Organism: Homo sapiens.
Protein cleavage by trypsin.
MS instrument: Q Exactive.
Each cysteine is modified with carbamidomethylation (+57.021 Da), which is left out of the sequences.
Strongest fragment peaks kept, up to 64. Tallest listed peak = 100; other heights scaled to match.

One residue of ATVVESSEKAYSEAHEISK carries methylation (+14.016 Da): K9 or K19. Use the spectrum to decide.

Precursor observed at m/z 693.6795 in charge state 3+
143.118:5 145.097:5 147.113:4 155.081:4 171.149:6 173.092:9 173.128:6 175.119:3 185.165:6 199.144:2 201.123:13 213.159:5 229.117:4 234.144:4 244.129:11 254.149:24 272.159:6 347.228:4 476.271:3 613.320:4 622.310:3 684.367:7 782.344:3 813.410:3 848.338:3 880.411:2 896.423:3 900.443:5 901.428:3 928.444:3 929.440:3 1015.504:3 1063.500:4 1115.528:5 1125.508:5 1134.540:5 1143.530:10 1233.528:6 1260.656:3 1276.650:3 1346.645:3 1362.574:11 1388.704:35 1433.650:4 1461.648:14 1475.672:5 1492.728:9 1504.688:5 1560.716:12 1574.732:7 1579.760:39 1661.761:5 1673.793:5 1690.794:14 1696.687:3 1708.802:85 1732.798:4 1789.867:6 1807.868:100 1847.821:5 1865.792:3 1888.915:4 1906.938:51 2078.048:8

It sits on K9: ATVVESSEK[Methyl]AYSEAHEISK. There is a fit between y6 at 684.367, y8 at 900.443 and y10 at 1134.540 and K9, and none between y6 at 684.367, y8 at 900.443 and y10 at 1134.540 and K19.

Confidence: 0.85
Interpreted peaks:
145.097 a2
147.113 y1
155.081 b2-H2O
171.149 int(VV-CO)
173.092 b2
173.128 int(TV-CO)
199.144 int(VV)
201.123 int(TV)
229.117 int(VE)
234.144 y2
254.149 b3-H2O
272.159 b3
347.228 y3
476.271 y4
684.367 y6
813.410 y7
900.443 y8
1063.500 y9
1134.540 y10
1276.650 y11
1492.728 y13
1579.760 y14
1690.794 y15-H2O
1708.802 y15
1732.798 b16
1789.867 y16-H2O
1807.868 y16
1888.915 y17-H2O
1906.938 y17